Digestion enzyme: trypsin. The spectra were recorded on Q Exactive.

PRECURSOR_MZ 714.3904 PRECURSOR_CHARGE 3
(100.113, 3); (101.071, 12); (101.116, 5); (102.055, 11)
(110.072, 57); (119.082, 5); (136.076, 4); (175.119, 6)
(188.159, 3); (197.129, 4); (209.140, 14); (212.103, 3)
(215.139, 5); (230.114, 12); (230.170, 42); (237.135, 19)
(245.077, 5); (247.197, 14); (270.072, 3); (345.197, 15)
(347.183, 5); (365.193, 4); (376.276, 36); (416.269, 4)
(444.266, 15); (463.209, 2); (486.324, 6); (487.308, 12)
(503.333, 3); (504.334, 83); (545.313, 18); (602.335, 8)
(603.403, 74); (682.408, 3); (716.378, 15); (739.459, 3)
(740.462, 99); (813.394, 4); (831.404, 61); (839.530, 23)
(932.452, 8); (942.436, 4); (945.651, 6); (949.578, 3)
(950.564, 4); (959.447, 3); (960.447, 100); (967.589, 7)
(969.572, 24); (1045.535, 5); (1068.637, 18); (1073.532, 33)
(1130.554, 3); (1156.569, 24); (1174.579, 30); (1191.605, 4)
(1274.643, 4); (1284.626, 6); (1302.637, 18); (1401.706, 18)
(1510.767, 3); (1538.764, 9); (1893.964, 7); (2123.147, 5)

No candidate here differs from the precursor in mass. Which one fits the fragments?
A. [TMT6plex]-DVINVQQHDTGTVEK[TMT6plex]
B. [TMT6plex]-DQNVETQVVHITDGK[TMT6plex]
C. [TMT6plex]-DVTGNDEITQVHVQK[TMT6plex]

Best fit: C

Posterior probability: 99%
Ions assigned: imm. Q = 101.071; imm. E = 102.055; imm. H = 110.072; internal IT-H2O = 197.129; internal VH-CO = 209.140; internal TQ-H2O = 212.103; internal IT = 215.139; internal TQ = 230.114; whole tag = 230.170; internal VH = 237.135; internal DE = 245.077; b1+ = 345.197; internal QVH = 365.193; y1+ = 376.276; a2+ = 416.269; b2+ = 444.266; y2-H2O+ = 486.324; y2-NH3+ = 487.308; y2+ = 504.334; b3+ = 545.313; b4+ = 602.335; y3+ = 603.403; b5+ = 716.378; y4+ = 740.462; b6-H2O+ = 813.394; b6+ = 831.404; y5+ = 839.530; a7+ = 932.452; b7-H2O+ = 942.436; y6-NH3+ = 950.564; b7+ = 960.447; y6+ = 967.589; a8+ = 1045.535; y7+ = 1068.637; b8+ = 1073.532; b9-H2O+ = 1156.569; b9+ = 1174.579; a10+ = 1274.643; b10-H2O+ = 1284.626; b10+ = 1302.637; b11+ = 1401.706; a12+ = 1510.767; b12+ = 1538.764